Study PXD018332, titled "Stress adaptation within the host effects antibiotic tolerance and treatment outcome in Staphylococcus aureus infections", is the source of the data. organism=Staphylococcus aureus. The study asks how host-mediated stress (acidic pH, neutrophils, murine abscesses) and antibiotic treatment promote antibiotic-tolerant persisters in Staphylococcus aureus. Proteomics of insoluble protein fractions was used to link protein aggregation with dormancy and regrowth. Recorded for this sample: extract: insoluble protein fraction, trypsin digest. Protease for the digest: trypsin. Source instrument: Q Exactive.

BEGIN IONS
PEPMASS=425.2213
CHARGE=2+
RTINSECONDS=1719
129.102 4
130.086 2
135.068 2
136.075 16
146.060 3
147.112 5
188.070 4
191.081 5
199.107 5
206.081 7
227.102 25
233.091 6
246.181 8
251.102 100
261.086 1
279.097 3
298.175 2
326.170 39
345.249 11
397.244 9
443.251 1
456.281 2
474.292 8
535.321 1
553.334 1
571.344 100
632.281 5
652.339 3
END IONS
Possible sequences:
1. DYPEVVK, probability 99%
PTMs: none
Formula: C39H60N8O13
Calculated monoisotopic mass: 848.4280 Da
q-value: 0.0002
Protein: Uncharacterized hydrolase SAV2581 (SAV2581, Q99R57)
Residues: 115-121
Species: Staphylococcus aureus
Precursor neutral mass: 848.428 Da
Residues the ladder does not order: D1-Y2
Labelled peaks:
251.10 a2
571.34 y5
326.17 internal PEV
227.10 internal PE
136.08 Imm-Y
345.25 y3
246.18 y2
474.29 y4
147.11 y1
199.11 internal PE-CO
129.10 y1-H2O
279.10 b2
130.09 y1-NH3
456.28 y4-H2O
553.33 y5-H2O
261.09 b2-H2O